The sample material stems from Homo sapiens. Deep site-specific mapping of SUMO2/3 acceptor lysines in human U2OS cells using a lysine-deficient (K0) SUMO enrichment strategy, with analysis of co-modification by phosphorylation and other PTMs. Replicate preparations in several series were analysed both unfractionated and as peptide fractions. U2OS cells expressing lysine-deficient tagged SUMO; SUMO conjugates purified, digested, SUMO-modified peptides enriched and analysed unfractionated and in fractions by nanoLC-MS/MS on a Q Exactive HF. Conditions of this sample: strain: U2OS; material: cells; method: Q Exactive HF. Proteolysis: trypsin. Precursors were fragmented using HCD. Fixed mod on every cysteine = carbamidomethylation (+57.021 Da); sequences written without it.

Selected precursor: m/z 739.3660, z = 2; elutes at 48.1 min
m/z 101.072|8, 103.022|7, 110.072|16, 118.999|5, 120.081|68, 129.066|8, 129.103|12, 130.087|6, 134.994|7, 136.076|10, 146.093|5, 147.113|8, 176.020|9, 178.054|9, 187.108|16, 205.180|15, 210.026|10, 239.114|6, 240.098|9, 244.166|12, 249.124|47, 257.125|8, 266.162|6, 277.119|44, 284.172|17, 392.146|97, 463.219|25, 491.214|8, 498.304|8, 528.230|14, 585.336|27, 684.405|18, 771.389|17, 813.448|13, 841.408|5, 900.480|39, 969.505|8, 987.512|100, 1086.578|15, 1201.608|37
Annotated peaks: y1+ +K = 147.113 | y2+ +H = 284.172 | y4+ +TL = 498.304 | y5+ +S = 585.336 | y6+ +V = 684.405 | y7+ +E = 813.448 | y8+ +S = 900.480 | y9+ +S = 987.512 | y10+ +V = 1086.578 | y11+ +D = 1201.608 | b2+ +FE = 277.119 | b3+ +D = 392.146 | b4+ +V = 491.214 | y1-H2O+ = 129.103 | y1-NH3+ = 130.087 | y2-H2O+ = 266.162 | y9-H2O+ = 969.505 | a2+ = 249.124 | a4+ = 463.219 | internal-VS = 187.108 | immonium H = 110.072 | immonium F = 120.081
Best candidate: FEDVSSEVSTLHK
Conf.: very high, 99%
Molecular formula: C64H100N16O24 | Calculated mass: 1476.7096 Da | Precursor mass error: +5.3 ppm | Bond coverage: 10 of 12 | From protein: Teashirt homolog 2 (TSHZ2, Q9NRE2) | Location: 828-840